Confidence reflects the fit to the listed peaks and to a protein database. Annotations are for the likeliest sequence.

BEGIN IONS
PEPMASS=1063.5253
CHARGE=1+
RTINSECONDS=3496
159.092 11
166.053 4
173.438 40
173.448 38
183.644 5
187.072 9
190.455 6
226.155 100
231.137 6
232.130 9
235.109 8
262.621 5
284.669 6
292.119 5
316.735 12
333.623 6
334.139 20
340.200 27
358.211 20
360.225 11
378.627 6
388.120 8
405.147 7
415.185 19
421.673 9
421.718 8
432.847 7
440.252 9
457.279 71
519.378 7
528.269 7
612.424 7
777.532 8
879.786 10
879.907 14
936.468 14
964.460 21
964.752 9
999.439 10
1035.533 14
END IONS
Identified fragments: y2+ +NV at 232.13 | y3+ +K at 360.23 | y4+ +P at 457.28 | b2+ +GE at 187.07 | b3+ +F at 334.14 | y4-NH3+ at 440.25 | PKN internal at 340.20 | immonium W at 159.09
Candidates:
1. GEFSWPKNV (prob. 99%)
Modified residues: none; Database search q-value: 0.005; From protein: Parafibromin (CDC73, Q6P1J9); Protein positions: 28-36

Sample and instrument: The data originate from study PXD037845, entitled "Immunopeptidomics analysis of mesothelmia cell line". Taxonomy: Homo sapiens. Was there a digestion step? No, the peptides were measured without protease treatment. The instrument used was Orbitrap Fusion.